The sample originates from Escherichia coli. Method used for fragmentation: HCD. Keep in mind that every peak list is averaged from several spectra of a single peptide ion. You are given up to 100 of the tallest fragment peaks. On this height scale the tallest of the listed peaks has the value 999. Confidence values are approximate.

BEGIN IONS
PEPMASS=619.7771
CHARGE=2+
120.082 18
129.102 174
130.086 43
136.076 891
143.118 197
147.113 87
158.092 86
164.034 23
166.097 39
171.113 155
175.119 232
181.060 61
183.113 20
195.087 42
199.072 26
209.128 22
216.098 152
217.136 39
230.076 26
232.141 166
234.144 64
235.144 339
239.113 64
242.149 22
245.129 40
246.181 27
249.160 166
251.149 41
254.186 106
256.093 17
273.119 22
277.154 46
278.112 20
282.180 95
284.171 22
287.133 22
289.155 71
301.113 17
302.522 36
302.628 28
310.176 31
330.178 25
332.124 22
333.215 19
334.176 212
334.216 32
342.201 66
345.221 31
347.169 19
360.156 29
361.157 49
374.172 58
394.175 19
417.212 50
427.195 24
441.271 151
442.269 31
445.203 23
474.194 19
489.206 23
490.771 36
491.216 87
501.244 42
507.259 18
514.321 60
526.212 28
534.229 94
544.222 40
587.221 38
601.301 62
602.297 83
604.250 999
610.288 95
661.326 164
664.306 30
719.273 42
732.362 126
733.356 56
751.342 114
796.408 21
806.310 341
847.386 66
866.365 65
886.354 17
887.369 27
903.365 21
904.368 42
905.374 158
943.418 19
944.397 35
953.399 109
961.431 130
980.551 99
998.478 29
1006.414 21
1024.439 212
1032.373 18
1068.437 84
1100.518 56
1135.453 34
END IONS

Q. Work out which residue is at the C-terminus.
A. R (arginine).

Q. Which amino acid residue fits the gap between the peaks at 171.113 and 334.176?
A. The gap is 163.063, which matches tyrosine (Y), residue mass 163.063.

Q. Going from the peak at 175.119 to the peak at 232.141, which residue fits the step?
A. The step is 57.022; glycine (G) has residue mass 57.021 and matches it.

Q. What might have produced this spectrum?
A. AVYVSDPC(+57.02)DGR (confident)

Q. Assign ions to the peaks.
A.
m/z 175.12: y_1
m/z 232.14: y_2
m/z 347.17: y_3
m/z 604.25: y_5
m/z 302.63: y_5++
m/z 719.27: y_6
m/z 806.31: y_7
m/z 905.37: y_8
m/z 1068.44: y_9
m/z 171.11: b_2
m/z 334.18: b_3
m/z 732.36: b_7
m/z 158.09: y_1-NH3
m/z 587.22: y_5-NH3
m/z 887.37: y_8-H2O
m/z 526.21: y_9-NH3++
m/z 143.12: a_2
m/z 136.08: imm Y
m/z 733.36: b_7 M+1

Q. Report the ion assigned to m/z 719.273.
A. The annotation at m/z 719.273 is y_6, which stands for the last 6 residues (DPCDGR), charge 1+.

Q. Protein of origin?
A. D-xylonate dehydratase YjhG (yjhG, P39358), residues 112 to 122.

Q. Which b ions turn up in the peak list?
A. b2, b3 and b7.